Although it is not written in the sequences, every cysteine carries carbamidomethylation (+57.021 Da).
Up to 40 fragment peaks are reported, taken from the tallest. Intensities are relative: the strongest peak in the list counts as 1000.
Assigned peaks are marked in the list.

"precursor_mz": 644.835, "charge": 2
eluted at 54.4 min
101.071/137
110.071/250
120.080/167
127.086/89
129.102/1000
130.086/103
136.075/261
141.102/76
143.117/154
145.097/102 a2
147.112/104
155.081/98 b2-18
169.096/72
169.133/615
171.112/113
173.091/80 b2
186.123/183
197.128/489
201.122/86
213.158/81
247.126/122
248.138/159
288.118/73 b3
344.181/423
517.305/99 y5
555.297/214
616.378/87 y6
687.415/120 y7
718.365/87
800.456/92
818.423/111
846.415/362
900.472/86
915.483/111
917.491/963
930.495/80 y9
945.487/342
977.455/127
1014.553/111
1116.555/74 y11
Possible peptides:
1. TADANEAVALSAR - 80%
Observed mass: 1287.655 Da

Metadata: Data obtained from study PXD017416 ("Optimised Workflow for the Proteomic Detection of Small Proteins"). This one is from Bacillus subtilis subsp. subtilis str. 168. Experimental condition: strain: 168 trp+; material: cells (intracellular proteins); extract: Lys-C digest; method: Q Exactive, HCD. Fragmentation by HCD.